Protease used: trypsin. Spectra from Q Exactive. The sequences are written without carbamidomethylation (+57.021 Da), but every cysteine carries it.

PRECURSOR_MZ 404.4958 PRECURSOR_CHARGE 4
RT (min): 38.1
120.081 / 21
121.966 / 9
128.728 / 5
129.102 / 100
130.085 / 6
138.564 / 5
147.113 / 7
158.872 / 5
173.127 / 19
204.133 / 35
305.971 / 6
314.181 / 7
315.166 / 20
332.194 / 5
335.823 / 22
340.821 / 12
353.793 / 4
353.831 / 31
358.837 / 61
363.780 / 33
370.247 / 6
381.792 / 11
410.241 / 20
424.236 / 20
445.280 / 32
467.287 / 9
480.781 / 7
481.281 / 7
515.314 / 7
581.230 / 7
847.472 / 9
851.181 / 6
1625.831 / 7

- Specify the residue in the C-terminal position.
  The residue is lysine (K).

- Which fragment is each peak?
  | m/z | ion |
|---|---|
| 129.102 | y1-H2O+ |
| 130.085 | y1-NH3+ |
| 147.113 | y1+ |
| 204.133 | y2+ |
| 314.181 | y3-H2O+ |
| 315.166 | y3-NH3+ |
| 332.194 | y3+ |
| 370.247 | b3+ |
| 424.236 | b7++ |
| 445.280 | y4+ |
| 480.781 | b8++ |
| 481.281 | b8++ M+1 |
| 847.472 | b7+ |

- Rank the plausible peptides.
  IKQKGEYLPLLQGK
Confidence in the match: 99%

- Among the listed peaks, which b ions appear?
  b3, b7 and b8.

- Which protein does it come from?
  Ornithine transcarbamylase, mitochondrial (Otc, P00481), residues 67 to 80.